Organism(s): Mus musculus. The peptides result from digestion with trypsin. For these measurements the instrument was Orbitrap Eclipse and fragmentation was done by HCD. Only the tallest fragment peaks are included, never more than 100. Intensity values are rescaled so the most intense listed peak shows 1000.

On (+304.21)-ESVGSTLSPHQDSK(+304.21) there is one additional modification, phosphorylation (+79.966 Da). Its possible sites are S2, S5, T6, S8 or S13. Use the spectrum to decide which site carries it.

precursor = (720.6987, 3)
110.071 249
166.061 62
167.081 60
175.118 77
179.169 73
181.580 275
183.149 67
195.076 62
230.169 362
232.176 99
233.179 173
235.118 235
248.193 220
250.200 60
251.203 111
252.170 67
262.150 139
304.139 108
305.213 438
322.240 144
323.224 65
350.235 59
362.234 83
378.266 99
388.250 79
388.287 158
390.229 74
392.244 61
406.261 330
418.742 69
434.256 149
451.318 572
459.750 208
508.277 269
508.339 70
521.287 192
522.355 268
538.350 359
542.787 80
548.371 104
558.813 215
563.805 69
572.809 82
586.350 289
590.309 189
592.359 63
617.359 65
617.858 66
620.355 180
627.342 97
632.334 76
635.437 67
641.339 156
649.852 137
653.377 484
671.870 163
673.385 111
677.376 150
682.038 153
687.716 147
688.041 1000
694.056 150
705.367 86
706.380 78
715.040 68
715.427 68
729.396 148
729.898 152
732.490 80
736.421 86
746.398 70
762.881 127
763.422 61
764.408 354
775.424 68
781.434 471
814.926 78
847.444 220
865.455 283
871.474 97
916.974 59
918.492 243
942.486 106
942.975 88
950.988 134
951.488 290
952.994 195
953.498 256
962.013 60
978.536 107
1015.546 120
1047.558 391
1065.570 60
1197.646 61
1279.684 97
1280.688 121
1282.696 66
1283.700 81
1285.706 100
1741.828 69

Agreement with b6 at 865.455 and b7 at 978.536 is found for S8 but not for T6. S8 fits b6 at 865.455 and b7 at 978.536; the alternative, S5, fails to. Ion evidence (y2 at 538.350, y3 at 653.377 and y4 at 781.434) fits S8, not S13. The site is S8, that is, (+304.21)-ESVGSTLS(+79.97)PHQDSK(+304.21).

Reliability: near certain, 99%
What each peak is: 451.318 is y1, 538.350 is y2, 653.377 is y3, 781.434 is y4, 918.492 is y5, 459.750 is y5 2+, 1015.546 is y6, 508.277 is y6 2+, 434.256 is b1, 521.287 is b2, 620.355 is b3, 677.376 is b4, 764.408 is b5, 865.455 is b6, 978.536 is b7, 763.422 is y4-H2O, 542.787 is y7-H3PO4 2+, 1197.646 is y8-H3PO4, 649.852 is y9-H3PO4 2+, 814.926 is y13-H3PO4 2+, 746.398 is b5-H2O, 847.444 is b6-H2O, 1047.558 is b8-H3PO4, 641.339 is b10-H3PO4 2+, 705.367 is b11-H3PO4 2+, 762.881 is b12-H3PO4 2+, 406.261 is a1, 592.359 is a3, 688.041 is p-H3PO4 3+, 235.118 is int(PH), 110.071 is imm(H), 305.213 is cleaved tag